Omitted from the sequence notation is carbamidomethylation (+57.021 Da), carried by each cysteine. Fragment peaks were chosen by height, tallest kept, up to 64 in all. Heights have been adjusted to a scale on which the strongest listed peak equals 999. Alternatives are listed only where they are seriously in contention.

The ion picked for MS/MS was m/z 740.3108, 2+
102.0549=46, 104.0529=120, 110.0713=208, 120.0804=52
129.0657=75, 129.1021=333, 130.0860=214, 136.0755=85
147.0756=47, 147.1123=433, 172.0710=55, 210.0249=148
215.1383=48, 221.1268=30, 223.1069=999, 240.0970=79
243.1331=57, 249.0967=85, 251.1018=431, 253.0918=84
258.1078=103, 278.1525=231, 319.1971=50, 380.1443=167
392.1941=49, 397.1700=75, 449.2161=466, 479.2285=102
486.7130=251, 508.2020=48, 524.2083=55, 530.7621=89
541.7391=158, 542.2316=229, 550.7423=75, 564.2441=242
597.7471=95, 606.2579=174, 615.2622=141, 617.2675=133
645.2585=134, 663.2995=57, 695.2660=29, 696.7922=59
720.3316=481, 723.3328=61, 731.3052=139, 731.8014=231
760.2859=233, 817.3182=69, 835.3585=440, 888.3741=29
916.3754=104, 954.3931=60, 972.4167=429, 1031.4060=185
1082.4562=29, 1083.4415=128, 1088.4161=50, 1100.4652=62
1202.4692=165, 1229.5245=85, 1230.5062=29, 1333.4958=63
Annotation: {"imm(E)": 102.0549, "imm(M)": 104.0529, "imm(H)": 110.0713, "y1-H2O": 129.1021, "y1-NH3": 130.0860, "imm(Y)": 136.0755, "y1": 147.1123, "int GN": 172.0710, "a2": 223.1069, "int EQ-H2O": 240.0970, "b2": 251.1018, "int HN[+0.9840]": 253.0918, "int EQ": 258.1078, "y2": 278.1525, "b3": 380.1443, "y3": 392.1941, "y4": 449.2161, "y9²⁺": 486.7130, "b4": 508.2020, "y10-H2O²⁺": 541.7391, "y10-NH3²⁺": 542.2316, "y10²⁺": 550.7423, "y5": 564.2441, "y11-H2O²⁺": 606.2579, "y11²⁺": 615.2622, "a5": 617.2675, "b5": 645.2585, "y12²⁺": 696.7922, "y7": 720.3316, "precursor-H2O²⁺": 731.3052, "precursor-NH3²⁺": 731.8014, "b6": 760.2859, "b7": 817.3182, "y8": 835.3585, "b8": 916.3754, "y9": 972.4167, "b9": 1031.4060, "y10-H2O": 1082.4562, "y10-NH3": 1083.4415, "b10": 1088.4161, "y10": 1100.4652, "b11": 1202.4692, "y11": 1229.5245, "b12": 1333.4958}
Putative peptide: SYEQHN[+0.9840]GVDGNMK
P(correct): 0.99
Next best: none close
Mass error: -1.7 ppm; Bond coverage: 12 of 12; Source protein: Metastasis-associated protein MTA1 (MTA1, Q13330); Species: Homo sapiens; Measured neutral mass: 1478.607 Da; Order not fixed by the main ion series: none

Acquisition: Species of origin: Homo sapiens. Recorded for this sample: strain: K562; treatment: none (nuclear proteome); extract: nuclear extract, FASP digest; method: label-free, SAX fractionation; fraction: SAX pH 8. The digestion used trypsin. Fragmentation type: HCD.